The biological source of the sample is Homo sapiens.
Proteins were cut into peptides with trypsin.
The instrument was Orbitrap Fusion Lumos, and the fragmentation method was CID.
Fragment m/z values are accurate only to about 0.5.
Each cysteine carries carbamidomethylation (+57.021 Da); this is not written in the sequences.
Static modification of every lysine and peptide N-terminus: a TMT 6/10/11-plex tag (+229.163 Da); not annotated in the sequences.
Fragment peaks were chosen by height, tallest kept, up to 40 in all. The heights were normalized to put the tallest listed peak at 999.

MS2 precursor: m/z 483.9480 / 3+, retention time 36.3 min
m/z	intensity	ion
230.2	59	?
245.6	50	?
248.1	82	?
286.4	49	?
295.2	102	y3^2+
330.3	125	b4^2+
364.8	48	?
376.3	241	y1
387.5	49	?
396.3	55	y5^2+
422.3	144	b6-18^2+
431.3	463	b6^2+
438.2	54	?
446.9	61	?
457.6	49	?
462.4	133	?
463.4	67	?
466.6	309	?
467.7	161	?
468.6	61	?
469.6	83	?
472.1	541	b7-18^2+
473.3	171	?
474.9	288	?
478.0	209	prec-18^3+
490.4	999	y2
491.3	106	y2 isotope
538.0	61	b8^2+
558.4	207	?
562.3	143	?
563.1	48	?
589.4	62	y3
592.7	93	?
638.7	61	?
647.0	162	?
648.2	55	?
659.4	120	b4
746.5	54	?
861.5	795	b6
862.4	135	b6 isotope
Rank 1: NESVTTVNK
Estimated confidence: 99%
Other possibilities: none
Modifications: only the fixed ones
Calculated mass: 1448.8241 Da
Intensity explained: 62%
Backbone bonds with an ion: 4 of 8
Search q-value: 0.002